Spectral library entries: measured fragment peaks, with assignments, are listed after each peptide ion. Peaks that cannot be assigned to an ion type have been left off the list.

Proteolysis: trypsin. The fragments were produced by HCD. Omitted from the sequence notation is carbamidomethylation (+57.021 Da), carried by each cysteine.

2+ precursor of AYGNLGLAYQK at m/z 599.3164
129.102[163] = y1-18,
136.076[925] = Y immonium,
147.113[138] = y1,
200.139[82] = internal-NL-28,
207.113[999] = a2,
228.134[125] = internal-NL,
235.107[317] = b2,
257.161[72] = y2-18,
258.145[110] = y2-17,
275.172[131] = y2,
292.129[170] = b3,
335.135[90] = internal-YGN,
406.172[71] = b4,
438.235[273] = y3,
491.261[69] = y4-18,
509.271[355] = y4,
519.256[97] = b5,
622.355[135] = y5,
672.334[111] = b7-17,
679.377[877] = y6,
792.460[303] = y7,
905.443[69] = b9-18,
906.504[140] = y8,
946.497[126] = y9-17,
963.524[900] = y9
Estimated confidence: confident, 99%

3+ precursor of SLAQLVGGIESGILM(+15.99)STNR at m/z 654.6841
173.128[506] = a2,
175.118[228] = y1,
201.123[400] = b2,
228.134[188] = internal-GGI,
289.162[120] = y2,
313.186[292] = internal-LAQ,
400.219[264] = b4,
477.241[760] = y4,
513.302[320] = b5,
560.277[321] = y5-64,
612.371[170] = b6,
624.276[940] = y5,
673.362[416] = y6-64,
726.414[167] = b8,
737.360[999] = y6,
843.468[161] = y8-64,
850.444[152] = y7,
890.433[233] = y8-17,
907.464[473] = y8,
930.500[225] = y9-64,
994.496[612] = y9,
1059.544[115] = y10-64,
1112.589[176] = b12,
1123.538[236] = y10,
1350.676[125] = y13
Estimated confidence: confident, 99%

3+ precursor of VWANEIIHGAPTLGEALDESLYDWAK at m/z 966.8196
159.091[387] = W immonium,
181.097[129] = internal-PT-18,
199.107[104] = internal-PT,
218.149[211] = y2,
258.108[113] = internal-GEA,
258.160[318] = a2,
286.155[497] = b2,
357.191[122] = b3,
404.229[336] = y3,
470.261[129] = internal-NEII,
498.255[127] = internal-PTLGE,
519.257[196] = y4,
569.292[148] = internal-PTLGEA,
682.319[344] = y5,
795.404[251] = y6,
882.434[560] = y7,
1011.475[466] = y8,
1091.561[999] = b10,
1126.503[995] = y9,
1171.586[150] = b11-17,
1239.586[710] = y10,
1289.670[108] = b12,
1307.141[279] = y24^2+,
1310.624[404] = y11,
1391.674[116] = y25-17^2+,
1402.741[108] = b13,
1459.765[116] = b14,
1496.685[441] = y13,
1588.797[105] = b15,
1659.844[115] = b16
Estimated confidence: confident, 99%

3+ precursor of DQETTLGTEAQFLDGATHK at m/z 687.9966
185.092[110] = internal-TT-18,
187.144[103] = internal-TL-28,
203.102[94] = internal-TT,
215.139[90] = internal-TL,
216.098[120] = a2,
226.082[173] = b2-18,
227.066[291] = b2-17,
244.093[999] = b2,
284.172[182] = y2,
314.134[144] = internal-ETT-18,
332.145[90] = internal-ETT,
356.108[123] = b3-17,
359.155[87] = internal-QET,
373.135[274] = b3,
385.219[161] = y3,
474.183[86] = b4,
513.278[557] = y5,
557.220[108] = b5-18,
628.305[633] = y6,
678.831[102] = y13-18^2+,
735.373[91] = y14-18^2+,
741.388[640] = y7,
744.377[281] = y14^2+,
785.896[91] = y15-18^2+,
794.901[187] = y15^2+,
845.426[196] = y16^2+,
888.457[884] = y8,
900.940[100] = y17-18^2+,
909.947[142] = y17^2+,
998.505[83] = y9-18,
999.491[257] = y9-17,
1016.513[444] = y9,
1087.552[588] = y10,
1216.594[357] = y11,
1317.641[170] = y12,
1356.652[90] = y13-18,
1374.662[504] = y13,
1487.746[88] = y14
Estimated confidence: confident, 99%